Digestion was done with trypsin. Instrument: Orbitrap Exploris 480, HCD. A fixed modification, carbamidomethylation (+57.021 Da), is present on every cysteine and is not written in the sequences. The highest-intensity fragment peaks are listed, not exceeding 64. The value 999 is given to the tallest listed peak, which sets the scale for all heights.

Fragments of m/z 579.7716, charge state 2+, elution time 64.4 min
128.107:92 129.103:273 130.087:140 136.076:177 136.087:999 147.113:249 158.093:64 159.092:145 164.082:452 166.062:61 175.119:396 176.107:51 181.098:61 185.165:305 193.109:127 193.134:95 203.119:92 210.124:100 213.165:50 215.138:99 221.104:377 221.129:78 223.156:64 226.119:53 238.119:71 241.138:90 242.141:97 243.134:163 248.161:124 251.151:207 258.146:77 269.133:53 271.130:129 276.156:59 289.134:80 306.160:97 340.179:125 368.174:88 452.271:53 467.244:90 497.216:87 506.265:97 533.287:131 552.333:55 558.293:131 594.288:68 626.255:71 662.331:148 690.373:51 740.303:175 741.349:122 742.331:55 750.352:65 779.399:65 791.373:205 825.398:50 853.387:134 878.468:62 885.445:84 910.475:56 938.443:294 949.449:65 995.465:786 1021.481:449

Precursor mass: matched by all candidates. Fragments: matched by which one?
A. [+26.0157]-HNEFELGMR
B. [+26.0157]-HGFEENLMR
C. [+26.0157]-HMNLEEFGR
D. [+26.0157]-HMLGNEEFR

Answer: B
The counts of b and y ions that match are 5 for A, 14 for B, 3 for C and 3 for D.

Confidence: strong, 85%
Assignments: 175.119 y1 | 306.160 y2 | 533.287 y4 | 662.331 y5 | 791.373 y6 | 938.443 y7 | 995.465 y8 | 164.082 b1 | 221.104 b2 | 368.174 b3 | 497.216 b4 | 626.255 b5 | 740.303 b6 | 853.387 b7 | 158.093 y1-NH3 | 289.134 y2-NH3 | 136.087 a1 | 193.109 a2 | 340.179 a3